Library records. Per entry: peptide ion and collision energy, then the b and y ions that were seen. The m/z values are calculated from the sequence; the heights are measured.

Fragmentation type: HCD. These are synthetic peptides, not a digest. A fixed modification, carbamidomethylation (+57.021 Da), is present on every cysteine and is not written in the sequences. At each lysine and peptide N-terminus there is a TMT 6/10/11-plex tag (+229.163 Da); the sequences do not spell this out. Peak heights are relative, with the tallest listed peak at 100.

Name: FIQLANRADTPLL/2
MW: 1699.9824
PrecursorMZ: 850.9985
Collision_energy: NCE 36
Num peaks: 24
132.102 1 y1
245.186 6 y2
342.239 13 y3
377.239 44 b1
443.286 3 y4
490.323 19 b2
536.827 10 b7++
572.345 3 b8++
618.381 24 b3
629.350 3 y6
629.859 100 b9++
680.383 14 b10++
728.909 5 b11++
731.465 14 b4
785.452 16 y7
802.502 12 b5
899.495 3 y8
916.545 5 b6
970.532 9 y9
1083.616 8 y10
1211.674 12 y11
1258.711 7 b9
1324.758 12 y12
1359.758 3 b10

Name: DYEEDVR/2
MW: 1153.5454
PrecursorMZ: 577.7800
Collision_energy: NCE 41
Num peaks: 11
175.119 60 y1
274.187 100 y2
345.197 30 b1
389.214 9 y3
508.260 18 b2
518.257 8 y4
637.303 29 b3
647.299 3 y5
766.346 19 b4
810.363 29 y6
881.373 65 b5

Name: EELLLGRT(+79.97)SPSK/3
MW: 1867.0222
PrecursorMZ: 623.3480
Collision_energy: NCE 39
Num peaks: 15
280.684 14 y3++
324.200 2 y4++
359.213 27 b1
376.276 50 y1
463.308 28 y2
488.255 40 b2
520.819 38 b7++
560.361 100 y3
577.810 4 y8++
601.339 58 b3
611.326 9 b8++
647.393 71 y4
714.424 65 b4
827.508 24 b5
884.529 12 b6

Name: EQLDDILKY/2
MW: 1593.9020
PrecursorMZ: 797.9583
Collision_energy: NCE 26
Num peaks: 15
359.213 19 b1
487.271 12 b2
539.339 18 y2
600.355 11 b3
652.423 13 y3
707.421 100 b8++
715.382 40 b4
765.507 48 y4
830.409 65 b5
880.534 44 y5
943.493 17 b6
995.561 15 y6
1056.578 19 b7
1108.645 9 y7
1236.704 16 y8

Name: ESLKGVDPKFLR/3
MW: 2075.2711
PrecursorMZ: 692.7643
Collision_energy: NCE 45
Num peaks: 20
175.119 67 y1
288.203 7 y2
359.213 34 b1
435.271 7 y3
445.295 64 y5++
446.245 31 b2
458.797 4 b4++
487.308 5 b5++
536.842 4 b6++
559.329 16 b3
594.355 32 b7++
792.529 1 y4
859.540 1 y11++
889.582 100 y5
916.587 6 b4
973.608 5 b5
1004.609 2 y6
1072.677 2 b6
1160.699 2 y8
1187.704 10 b7

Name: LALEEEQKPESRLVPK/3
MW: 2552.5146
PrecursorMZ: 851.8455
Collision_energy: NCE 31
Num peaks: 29
343.254 47 b1
376.276 17 y1
414.291 38 b2
464.811 96 y6++
473.328 62 y2
527.375 23 b3
572.397 6 y3
577.858 32 y8++
656.418 28 b4
685.481 13 y4
700.414 26 b8++
756.487 13 y9++
785.461 21 b5
813.461 13 b10++
820.517 57 y10++
885.038 47 y11++
914.503 32 b6
928.614 11 y6
935.028 23 b12++
949.559 38 y12++
991.570 11 b13++
1014.081 45 y13++
1041.104 45 b14++
1042.562 9 b7
1070.623 49 y14++
1106.141 100 y15++
1154.709 23 y8
1399.820 9 b8
1625.915 17 b10

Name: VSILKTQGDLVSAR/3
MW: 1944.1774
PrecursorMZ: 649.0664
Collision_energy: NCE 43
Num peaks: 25
175.119 100 y1
246.156 14 y2
329.239 49 b1
333.188 16 y3
416.271 43 b2
432.257 7 y4
500.352 24 b5++
529.355 26 b3
545.341 65 y5
550.876 7 b6++
614.905 5 b7++
642.439 14 b4
652.380 4 y10++
660.367 3 y6
700.929 68 b9++
708.922 5 y11++
717.389 9 y7
757.471 12 b10++
765.464 3 y12++
807.006 3 b11++
808.980 10 y13++
845.448 6 y8
850.522 1 b12++
886.040 4 b13++
946.495 12 y9

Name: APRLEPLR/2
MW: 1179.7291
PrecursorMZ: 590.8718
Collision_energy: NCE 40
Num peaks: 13
175.119 100 y1
301.207 22 b1
385.256 45 y3
398.748 16 b5++
440.772 8 y7++
447.274 3 b6++
503.816 6 b7++
514.298 5 y4
554.361 6 b3
627.382 7 y5
796.488 19 b5
880.536 4 y7
1006.625 22 b7

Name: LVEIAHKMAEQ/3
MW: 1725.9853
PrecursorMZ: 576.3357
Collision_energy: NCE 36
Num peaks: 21
147.076 41 y1
276.119 7 y2
343.254 18 b1
347.156 3 y3
442.323 20 b2
446.776 48 b6++
478.197 5 y4
486.760 21 y6++
522.279 5 y7++
571.365 92 b3
625.405 44 b7++
684.449 57 b4
690.926 15 b8++
692.876 3 y10++
726.444 16 b9++
755.486 100 b5
790.965 21 b10++
835.455 39 y5
892.545 3 b6
972.513 16 y6
1043.551 5 y7

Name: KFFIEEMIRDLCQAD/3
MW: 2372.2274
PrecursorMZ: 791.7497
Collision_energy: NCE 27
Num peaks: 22
134.045 31 y1
205.082 69 y2
294.218 15 b1++
333.140 38 y3
367.752 31 b2++
441.286 100 b3++
493.171 38 y4
497.828 92 b4++
562.349 100 b5++
626.871 100 b6++
692.391 62 b7++
748.933 54 b8++
826.984 38 b9++
877.383 38 y7
884.497 69 b10++
941.039 100 b11++
990.467 31 y8
1021.054 85 b12++
1085.084 69 b13++
1250.550 23 y10
1379.593 38 y11
1492.677 15 y12

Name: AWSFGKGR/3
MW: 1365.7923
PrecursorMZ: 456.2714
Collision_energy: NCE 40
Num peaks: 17
175.119 100 y1
232.140 5 y2
301.207 43 b1
323.714 3 y4++
397.248 3 y5++
440.764 7 y6++
487.287 26 b2
533.803 11 y7++
568.337 8 b6++
574.319 26 b3
596.848 10 b7++
646.420 4 y4
721.387 3 b4
778.409 6 b5
793.488 5 y5
880.520 7 y6
1066.599 3 y7

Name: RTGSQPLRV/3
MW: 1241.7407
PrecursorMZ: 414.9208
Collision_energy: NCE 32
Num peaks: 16
118.086 5 y1
193.639 9 b1++
242.666 14 y4++
274.187 5 y2
316.190 8 b4++
350.211 4 y6++
380.219 100 b5++
387.271 9 y3
428.746 24 b6++
429.246 4 y8++
484.324 82 y4
612.383 6 y5
631.372 9 b4
756.436 3 y7
759.431 4 b5
857.484 6 y8

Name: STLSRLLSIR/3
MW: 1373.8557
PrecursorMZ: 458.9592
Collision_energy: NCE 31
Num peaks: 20
175.119 78 y1
244.663 1 y4++
288.203 7 y2
301.205 4 y5++
317.202 6 b1
375.235 39 y3
387.737 54 b5++
418.250 32 b2
422.772 4 y7++
444.279 43 b6++
479.314 4 y8++
488.319 51 y4
500.821 21 b7++
529.838 13 y9++
531.334 39 b3
544.337 100 b8++
600.879 68 b9++
601.403 88 y5
618.366 12 b4
1087.667 7 b8